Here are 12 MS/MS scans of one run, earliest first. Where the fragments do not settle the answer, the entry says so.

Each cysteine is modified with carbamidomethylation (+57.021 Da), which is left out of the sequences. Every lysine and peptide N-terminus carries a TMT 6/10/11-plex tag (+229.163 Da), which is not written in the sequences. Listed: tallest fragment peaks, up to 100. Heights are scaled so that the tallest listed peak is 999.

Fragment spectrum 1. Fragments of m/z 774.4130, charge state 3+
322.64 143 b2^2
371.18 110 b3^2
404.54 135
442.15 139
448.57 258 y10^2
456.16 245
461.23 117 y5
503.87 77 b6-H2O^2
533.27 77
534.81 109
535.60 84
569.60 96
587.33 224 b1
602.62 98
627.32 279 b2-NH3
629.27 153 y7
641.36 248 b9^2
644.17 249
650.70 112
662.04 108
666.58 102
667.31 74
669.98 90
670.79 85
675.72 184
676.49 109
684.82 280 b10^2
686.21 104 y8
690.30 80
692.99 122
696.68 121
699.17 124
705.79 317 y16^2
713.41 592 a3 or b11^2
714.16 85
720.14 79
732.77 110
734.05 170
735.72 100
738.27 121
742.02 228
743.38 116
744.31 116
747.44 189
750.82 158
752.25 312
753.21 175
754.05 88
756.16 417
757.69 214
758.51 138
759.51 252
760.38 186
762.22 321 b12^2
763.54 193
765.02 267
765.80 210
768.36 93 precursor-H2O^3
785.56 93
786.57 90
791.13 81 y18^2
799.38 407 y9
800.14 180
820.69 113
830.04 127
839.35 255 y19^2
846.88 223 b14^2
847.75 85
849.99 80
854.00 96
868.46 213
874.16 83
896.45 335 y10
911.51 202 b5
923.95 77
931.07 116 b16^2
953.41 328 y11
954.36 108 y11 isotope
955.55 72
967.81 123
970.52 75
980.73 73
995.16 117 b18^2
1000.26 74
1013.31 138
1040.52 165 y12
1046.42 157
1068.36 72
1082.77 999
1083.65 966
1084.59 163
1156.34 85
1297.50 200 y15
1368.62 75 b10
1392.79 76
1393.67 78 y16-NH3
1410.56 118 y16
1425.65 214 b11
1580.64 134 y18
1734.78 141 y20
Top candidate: KGPP(ox)GP(ox)P(ox)GSSGPP(ox)GPAGATGR
Probability correct: 70%

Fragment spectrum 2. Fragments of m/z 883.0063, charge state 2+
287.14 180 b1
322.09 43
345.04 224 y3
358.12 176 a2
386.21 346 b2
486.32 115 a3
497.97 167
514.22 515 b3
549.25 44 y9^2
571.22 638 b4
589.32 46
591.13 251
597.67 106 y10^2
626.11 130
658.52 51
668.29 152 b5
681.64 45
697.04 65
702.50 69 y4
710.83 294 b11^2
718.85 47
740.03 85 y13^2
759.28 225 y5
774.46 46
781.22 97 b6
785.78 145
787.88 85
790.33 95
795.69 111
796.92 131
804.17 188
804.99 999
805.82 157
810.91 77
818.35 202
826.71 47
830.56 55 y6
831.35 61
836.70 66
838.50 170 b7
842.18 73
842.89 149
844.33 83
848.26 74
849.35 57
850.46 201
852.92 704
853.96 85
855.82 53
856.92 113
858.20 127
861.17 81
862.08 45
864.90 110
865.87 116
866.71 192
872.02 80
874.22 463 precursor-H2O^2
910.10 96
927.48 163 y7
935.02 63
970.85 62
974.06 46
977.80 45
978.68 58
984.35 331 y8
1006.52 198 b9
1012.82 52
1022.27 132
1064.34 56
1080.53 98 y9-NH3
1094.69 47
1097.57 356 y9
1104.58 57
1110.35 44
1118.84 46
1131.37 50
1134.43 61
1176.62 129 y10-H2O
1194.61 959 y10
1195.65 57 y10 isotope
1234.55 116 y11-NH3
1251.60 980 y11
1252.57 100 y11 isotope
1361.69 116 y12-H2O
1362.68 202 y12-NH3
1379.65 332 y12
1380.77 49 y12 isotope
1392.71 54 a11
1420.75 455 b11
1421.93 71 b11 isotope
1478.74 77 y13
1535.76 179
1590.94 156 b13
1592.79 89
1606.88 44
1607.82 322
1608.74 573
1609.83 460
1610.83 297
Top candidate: GVQGPP(ox)GPAGKP(ox)GR
Probability correct: 75%

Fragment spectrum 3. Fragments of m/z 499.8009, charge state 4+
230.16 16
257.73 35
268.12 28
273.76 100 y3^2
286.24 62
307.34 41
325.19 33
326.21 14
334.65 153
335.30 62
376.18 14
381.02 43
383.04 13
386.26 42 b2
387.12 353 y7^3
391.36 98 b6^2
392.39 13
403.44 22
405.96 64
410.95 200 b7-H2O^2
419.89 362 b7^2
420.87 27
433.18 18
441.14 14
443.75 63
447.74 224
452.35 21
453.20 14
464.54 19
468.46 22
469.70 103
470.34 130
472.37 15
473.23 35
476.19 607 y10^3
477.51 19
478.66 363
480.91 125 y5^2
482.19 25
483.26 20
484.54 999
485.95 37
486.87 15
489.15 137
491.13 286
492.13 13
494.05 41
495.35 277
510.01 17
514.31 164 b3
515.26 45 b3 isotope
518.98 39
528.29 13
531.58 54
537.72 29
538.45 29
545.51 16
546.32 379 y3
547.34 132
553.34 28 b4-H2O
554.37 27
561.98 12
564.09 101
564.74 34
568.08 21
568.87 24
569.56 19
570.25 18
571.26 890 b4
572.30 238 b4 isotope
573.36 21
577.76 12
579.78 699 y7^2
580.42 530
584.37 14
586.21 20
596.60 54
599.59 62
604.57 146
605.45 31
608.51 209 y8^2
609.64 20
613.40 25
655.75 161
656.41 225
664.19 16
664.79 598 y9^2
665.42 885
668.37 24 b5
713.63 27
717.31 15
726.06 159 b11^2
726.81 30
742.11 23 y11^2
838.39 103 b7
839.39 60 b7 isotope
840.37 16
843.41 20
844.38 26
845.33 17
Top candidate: GVQGPP(ox)GPTGKP(ox)GK
Probability correct: 90%
PTMs: oxidation on P6 and oxidation on P12; Stretches of unproven order: G1-V2, P8-T9, G10-K11, P12-K14

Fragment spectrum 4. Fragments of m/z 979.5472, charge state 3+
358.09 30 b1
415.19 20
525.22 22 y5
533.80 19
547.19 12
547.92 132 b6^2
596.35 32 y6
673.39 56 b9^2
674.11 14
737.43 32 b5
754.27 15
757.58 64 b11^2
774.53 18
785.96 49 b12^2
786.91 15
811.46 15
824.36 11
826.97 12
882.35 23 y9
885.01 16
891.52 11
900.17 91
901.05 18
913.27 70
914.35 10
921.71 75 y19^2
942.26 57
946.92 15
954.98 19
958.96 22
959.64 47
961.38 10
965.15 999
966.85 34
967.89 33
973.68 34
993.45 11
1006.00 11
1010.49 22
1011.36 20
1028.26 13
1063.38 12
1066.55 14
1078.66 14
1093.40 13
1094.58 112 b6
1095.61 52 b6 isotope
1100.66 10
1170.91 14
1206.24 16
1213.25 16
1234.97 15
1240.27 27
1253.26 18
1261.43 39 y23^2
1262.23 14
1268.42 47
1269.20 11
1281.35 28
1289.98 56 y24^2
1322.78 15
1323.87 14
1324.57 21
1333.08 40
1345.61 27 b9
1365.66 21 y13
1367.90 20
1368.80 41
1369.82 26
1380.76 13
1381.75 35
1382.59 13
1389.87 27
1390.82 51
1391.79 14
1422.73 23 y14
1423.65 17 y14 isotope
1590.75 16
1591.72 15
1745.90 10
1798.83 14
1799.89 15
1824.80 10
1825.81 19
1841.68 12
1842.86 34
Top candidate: QGPPQKPPGPAGPTRQ(deam)ASQAGPVPR as its M+1 isotope
Probability correct: 90%
PTMs: deamidation on Q16; Stretches of unproven order: P3-Q5, P7-G9, P10-A11, P13-Q16, A17-Q19, G21-R25

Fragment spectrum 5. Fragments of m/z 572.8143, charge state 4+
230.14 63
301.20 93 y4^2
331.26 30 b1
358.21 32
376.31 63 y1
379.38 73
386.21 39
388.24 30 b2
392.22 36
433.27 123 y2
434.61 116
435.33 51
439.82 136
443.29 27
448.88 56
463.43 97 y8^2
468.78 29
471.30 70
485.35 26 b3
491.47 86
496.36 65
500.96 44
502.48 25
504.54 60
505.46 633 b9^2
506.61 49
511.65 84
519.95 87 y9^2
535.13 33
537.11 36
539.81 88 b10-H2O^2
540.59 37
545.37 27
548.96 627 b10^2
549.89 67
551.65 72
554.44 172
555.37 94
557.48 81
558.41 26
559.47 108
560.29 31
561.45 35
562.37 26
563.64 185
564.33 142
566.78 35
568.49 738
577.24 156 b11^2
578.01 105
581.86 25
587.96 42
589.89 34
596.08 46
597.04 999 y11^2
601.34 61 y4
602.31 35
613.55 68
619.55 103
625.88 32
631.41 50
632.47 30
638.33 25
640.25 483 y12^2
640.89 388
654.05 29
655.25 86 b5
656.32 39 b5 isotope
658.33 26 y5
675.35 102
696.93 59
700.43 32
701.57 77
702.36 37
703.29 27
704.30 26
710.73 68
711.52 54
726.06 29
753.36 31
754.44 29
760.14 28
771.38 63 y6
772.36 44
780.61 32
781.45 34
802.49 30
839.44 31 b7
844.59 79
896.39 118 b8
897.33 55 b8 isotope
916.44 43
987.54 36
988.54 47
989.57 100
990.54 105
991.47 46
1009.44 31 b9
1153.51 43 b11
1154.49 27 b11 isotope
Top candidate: TGPP(ox)GPSGISGPP(ox)GPP(ox)GPAGK
Probability correct: 70%

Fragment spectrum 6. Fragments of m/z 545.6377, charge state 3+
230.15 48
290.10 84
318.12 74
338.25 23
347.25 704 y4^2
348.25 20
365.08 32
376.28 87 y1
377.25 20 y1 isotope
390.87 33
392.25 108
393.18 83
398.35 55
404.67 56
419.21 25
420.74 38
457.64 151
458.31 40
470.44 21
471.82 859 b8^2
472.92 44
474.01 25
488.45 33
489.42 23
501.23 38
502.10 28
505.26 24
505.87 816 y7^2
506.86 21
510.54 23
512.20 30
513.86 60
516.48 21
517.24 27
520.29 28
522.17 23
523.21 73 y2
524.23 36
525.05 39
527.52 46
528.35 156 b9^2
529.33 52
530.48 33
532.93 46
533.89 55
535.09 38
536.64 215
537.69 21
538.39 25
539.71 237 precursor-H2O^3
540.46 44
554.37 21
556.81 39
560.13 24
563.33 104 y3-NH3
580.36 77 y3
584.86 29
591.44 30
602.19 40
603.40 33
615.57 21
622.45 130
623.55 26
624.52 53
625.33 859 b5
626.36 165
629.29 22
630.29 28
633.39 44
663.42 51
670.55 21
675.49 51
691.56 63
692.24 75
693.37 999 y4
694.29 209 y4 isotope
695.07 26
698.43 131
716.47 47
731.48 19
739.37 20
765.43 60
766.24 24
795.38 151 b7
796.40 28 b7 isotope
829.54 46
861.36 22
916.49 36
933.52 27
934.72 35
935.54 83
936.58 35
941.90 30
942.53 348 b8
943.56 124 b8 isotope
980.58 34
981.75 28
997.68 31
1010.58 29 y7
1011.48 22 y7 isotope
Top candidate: GPAGIP(ox)GFP(ox)GM(ox)K
Probability correct: 75%

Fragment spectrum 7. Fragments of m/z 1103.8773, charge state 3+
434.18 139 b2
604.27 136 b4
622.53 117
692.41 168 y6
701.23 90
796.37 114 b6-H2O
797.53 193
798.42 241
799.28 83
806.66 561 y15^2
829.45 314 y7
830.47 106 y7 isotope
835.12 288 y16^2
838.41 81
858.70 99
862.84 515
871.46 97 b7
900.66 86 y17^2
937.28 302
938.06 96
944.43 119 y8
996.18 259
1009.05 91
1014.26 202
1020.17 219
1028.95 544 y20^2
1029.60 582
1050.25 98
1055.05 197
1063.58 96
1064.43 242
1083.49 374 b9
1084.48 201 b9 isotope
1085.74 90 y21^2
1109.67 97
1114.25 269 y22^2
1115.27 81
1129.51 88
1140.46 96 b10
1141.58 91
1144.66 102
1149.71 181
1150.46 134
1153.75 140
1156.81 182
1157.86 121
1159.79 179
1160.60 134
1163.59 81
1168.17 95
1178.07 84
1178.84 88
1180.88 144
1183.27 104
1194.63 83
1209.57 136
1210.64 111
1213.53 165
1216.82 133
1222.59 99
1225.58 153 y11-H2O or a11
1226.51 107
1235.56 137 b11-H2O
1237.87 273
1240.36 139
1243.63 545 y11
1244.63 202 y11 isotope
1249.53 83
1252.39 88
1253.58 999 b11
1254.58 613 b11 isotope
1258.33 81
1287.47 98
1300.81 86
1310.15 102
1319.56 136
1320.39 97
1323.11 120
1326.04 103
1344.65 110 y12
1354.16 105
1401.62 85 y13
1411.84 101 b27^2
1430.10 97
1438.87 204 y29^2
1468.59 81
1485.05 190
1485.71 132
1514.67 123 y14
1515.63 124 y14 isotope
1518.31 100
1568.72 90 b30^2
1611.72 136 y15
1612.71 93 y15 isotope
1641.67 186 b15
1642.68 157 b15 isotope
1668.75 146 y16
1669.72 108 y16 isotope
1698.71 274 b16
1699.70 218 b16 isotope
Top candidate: GFP(ox)GPP(ox)GPDGLP(ox)GSMGPP(ox)GTP(ox)SVDHGFLVTR
Probability correct: 70%

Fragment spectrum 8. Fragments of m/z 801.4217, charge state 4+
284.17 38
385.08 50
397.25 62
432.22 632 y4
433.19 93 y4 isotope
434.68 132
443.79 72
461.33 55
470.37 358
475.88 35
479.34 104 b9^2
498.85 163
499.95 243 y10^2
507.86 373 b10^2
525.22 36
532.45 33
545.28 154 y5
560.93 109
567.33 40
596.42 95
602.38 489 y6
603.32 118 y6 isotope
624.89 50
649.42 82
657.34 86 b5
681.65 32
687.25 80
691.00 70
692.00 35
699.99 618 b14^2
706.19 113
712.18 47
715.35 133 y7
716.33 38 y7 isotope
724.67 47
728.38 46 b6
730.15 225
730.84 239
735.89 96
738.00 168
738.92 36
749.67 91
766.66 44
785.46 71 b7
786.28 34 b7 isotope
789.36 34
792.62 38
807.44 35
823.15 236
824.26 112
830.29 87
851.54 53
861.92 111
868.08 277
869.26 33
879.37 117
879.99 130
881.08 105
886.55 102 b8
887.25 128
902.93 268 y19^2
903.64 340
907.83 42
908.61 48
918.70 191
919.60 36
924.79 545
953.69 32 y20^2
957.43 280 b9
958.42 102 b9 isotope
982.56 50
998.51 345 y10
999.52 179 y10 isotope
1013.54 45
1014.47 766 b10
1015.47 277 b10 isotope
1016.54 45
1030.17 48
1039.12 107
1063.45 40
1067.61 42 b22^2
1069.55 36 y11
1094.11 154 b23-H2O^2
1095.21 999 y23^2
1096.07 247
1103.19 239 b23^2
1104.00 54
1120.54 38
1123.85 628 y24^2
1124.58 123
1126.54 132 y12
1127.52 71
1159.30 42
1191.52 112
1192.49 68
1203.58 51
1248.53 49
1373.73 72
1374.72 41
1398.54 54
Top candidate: GPSGEAGTAGP(ox)P(ox)GTP(ox)GPQGLLGAP(ox)GILGLP(ox)GSR
Probability correct: 70%

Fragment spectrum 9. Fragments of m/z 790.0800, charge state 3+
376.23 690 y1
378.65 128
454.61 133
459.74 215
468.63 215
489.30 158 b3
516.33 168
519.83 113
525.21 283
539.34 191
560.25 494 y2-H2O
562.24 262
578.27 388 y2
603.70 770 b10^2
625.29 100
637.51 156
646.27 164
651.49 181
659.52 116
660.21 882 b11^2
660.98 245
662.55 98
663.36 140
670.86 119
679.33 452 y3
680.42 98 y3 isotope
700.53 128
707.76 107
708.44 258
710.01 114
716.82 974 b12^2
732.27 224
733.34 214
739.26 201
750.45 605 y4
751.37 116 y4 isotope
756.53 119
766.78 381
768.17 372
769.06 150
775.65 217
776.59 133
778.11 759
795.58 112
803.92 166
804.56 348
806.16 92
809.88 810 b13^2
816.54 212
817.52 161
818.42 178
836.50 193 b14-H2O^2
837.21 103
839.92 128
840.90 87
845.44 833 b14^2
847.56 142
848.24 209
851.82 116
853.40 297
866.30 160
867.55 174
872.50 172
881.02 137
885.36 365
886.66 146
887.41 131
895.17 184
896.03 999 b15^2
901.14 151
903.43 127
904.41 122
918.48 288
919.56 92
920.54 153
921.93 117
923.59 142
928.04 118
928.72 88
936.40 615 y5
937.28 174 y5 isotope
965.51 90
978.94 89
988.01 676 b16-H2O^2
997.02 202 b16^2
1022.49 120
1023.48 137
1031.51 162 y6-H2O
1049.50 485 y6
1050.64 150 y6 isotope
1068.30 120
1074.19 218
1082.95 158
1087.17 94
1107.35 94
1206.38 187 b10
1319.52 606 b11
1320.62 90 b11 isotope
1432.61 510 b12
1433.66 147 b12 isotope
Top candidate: ASTPNGYDNGIIWATW(ox)K
Probability correct: 75%

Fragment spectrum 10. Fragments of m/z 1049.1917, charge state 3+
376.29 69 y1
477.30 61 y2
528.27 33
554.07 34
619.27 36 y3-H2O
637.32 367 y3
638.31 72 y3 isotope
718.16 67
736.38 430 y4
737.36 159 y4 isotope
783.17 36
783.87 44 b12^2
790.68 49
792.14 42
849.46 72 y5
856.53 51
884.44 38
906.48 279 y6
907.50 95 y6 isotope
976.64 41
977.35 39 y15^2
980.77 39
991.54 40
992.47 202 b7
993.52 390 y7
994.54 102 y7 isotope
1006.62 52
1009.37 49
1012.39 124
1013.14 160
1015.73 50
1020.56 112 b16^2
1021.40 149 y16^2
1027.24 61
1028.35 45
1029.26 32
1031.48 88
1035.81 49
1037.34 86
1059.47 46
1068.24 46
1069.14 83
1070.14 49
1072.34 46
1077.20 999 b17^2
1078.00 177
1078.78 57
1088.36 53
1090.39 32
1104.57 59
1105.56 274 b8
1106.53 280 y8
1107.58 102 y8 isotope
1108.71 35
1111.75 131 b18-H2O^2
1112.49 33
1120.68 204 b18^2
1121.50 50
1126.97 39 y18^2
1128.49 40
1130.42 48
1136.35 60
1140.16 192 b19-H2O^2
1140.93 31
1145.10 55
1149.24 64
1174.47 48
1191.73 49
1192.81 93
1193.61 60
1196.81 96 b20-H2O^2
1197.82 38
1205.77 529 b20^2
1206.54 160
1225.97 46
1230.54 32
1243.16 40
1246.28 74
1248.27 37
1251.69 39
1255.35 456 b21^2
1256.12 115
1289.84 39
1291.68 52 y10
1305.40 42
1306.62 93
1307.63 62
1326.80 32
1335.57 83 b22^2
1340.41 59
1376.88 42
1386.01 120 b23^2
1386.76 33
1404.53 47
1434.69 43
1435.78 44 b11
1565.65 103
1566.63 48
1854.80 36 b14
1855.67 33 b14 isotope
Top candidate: TGPCFTVISN(deam)QMCQGQLSGIVCTK
Probability correct: 40%
Alternatives: TGPCFTVISNQMCQ(deam)GQLSGIVCTK (30%); TGPCFTVISNQ(deam)MCQGQLSGIVCTK (25%)
The fragments leave the site open.

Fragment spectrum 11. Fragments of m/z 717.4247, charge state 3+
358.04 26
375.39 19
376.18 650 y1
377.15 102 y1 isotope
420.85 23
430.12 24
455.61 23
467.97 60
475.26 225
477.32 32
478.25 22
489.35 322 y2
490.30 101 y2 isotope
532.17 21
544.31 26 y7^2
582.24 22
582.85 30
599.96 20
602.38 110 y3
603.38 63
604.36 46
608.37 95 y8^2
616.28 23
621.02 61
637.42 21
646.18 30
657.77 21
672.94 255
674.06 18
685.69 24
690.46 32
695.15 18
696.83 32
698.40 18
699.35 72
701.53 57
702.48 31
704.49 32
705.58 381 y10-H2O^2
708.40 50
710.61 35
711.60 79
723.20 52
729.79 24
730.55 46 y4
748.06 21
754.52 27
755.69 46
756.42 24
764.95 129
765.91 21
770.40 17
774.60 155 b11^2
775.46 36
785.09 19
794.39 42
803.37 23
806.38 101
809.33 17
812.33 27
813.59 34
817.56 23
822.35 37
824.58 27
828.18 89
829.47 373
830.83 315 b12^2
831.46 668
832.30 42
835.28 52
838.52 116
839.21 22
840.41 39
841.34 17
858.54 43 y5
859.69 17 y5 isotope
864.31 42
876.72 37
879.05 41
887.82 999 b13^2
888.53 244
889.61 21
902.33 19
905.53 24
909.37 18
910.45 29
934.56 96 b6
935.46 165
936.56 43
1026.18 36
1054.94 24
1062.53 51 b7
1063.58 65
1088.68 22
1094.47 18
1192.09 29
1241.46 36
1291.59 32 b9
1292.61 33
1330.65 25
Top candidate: YLESLVQTQQQLIK as its M+1 isotope
Probability correct: 90%
PTMs: only the fixed ones; Stretches of unproven order: Y1-V6, T8-Q9

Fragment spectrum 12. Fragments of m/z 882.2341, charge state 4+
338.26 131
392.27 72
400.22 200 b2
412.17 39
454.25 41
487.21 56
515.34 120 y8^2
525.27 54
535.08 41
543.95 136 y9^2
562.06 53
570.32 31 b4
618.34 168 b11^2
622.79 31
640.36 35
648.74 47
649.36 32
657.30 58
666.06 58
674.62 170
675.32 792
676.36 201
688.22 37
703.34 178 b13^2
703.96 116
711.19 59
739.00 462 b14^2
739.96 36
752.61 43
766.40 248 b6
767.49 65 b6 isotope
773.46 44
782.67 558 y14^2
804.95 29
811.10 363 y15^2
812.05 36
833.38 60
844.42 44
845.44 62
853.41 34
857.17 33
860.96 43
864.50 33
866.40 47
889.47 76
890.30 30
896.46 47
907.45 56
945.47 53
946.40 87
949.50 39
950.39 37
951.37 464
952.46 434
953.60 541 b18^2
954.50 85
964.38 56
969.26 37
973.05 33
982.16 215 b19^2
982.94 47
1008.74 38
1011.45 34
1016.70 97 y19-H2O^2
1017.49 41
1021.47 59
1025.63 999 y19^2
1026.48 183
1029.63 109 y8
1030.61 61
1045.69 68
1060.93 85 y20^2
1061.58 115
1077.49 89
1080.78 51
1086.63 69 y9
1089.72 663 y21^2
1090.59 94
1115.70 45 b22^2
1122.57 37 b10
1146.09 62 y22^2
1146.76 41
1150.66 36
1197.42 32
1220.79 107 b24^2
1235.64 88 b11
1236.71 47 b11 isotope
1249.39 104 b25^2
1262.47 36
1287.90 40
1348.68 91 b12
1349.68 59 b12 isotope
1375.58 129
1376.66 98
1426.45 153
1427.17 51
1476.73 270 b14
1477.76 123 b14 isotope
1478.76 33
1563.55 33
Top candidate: GIP(ox)GPVGEP(ox)GLLGAP(ox)GQMGPP(ox)GPLGP(ox)SGLP(ox)GLK
Probability correct: 40%

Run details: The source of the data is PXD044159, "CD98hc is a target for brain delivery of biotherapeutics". Taxonomy: Homo sapiens. Proteins were cut into peptides with trypsin. Fragmentation by CID; spectra measured on Orbitrap Fusion. Low-resolution MS/MS; allow 0.5 m/z on fragment masses.